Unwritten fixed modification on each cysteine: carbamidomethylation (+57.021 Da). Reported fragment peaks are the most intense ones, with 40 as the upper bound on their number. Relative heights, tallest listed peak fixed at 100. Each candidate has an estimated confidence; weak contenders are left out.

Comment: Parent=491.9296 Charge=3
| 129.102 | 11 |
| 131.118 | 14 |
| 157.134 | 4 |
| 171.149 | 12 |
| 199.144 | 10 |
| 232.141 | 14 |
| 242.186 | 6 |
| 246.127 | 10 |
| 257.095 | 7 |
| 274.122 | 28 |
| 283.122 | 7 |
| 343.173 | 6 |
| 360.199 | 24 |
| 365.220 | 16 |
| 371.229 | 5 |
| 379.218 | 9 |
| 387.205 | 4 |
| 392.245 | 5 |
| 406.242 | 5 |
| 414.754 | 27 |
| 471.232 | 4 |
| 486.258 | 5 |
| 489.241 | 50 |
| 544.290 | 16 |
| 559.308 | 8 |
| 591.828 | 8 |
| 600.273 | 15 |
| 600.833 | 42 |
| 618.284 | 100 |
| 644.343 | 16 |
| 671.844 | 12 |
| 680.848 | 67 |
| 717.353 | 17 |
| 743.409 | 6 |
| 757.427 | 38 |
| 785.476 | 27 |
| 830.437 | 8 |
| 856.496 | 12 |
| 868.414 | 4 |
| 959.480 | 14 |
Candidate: LCLKELVEEQGR (prob. 0.99)
Theoretical neutral mass: 1472.7657 Da | Bond coverage: 10 of 11
Peak assignments: 232.141 y2+, 360.199 y3+, 489.241 y4+, 618.284 y5+, 717.353 y6+, 830.437 y7+, 959.480 y8+, 544.290 y9++, 600.833 y10++, 680.848 y11++, 274.122 b2+, 387.205 b3+, 644.343 b5+, 757.427 b6+, 379.218 b6++, 856.496 b7+, 343.173 y3-NH3+, 471.232 y4-H2O+, 600.273 y5-H2O+, 591.828 y10-H2O++, 671.844 y11-H2O++, 246.127 a2+, 486.258 p-NH3+++, 242.186 internal LK, 371.229 internal LKE

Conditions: Sample conditions: run type: standard. Fragmentation was done with HCD. Source: synthetic peptides.